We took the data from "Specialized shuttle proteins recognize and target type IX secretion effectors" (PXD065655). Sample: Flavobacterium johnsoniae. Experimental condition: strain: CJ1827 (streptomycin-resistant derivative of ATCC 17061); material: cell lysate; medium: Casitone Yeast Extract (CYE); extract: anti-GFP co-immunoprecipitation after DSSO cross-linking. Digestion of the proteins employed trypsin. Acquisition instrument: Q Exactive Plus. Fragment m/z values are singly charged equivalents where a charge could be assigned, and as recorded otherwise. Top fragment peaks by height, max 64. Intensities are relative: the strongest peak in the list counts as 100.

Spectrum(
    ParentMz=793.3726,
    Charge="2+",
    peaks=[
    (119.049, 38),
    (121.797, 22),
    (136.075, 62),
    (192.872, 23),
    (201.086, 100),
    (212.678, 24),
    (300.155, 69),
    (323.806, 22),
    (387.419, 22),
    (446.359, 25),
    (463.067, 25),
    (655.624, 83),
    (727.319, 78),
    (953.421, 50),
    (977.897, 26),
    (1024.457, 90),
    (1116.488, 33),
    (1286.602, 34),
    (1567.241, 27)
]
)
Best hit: EAVYVAENASLEM(diox)K
P(correct): 35%
Other candidates: another sequence or form, 65%
Measured neutral mass: 1584.731 Da
Assignments:
b2 201.086
y9 1024.457
b3 300.155
Y immonium 136.075
y8 953.421